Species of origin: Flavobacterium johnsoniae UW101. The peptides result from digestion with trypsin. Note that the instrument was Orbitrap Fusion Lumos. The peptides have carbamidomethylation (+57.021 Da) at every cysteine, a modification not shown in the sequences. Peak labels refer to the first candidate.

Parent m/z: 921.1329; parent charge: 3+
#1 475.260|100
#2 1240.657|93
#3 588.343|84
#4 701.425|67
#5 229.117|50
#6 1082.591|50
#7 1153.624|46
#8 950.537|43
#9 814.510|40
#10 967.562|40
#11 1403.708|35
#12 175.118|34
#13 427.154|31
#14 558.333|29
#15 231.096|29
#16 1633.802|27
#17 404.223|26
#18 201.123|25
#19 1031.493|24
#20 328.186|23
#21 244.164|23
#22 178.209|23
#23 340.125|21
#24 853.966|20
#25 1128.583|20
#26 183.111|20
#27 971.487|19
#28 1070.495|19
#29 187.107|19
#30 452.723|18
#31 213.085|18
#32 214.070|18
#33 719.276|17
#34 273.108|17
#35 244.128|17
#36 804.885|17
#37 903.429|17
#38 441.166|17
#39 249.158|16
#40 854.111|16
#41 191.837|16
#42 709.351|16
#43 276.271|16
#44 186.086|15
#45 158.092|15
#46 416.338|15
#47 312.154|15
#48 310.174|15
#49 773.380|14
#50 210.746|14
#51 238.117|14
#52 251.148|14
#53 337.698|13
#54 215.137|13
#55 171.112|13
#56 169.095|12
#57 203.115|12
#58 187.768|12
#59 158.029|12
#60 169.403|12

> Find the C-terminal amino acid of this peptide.
Arginine, written R.

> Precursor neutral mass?
The neutral mass is 2760.377 Da, from (m/z − 1.00728) × 3.

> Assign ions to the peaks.
  175.118 y1
  404.223 y4
  475.260 y5
  588.343 y6
  701.425 y7
  814.510 y8
  967.562 y9
  1082.591 y10
  1153.624 y11
  1240.657 y12
  1403.708 y13
  1633.802 y15
  229.117 b2
  328.186 b3
  1128.583 b10
  804.885 b14(2+)
  158.092 y1-NH3
  950.537 y9-NH3
  310.174 b3-H2O
  201.123 a2
  213.085 TE-H2O internal
  231.096 TE internal
  244.128 DK internal
  340.125 ADH(ox) internal
  427.154 SADH(ox) internal

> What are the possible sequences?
{"LDVTDKDNKVTEYSADH(ox)IIIATGAR": "90%"}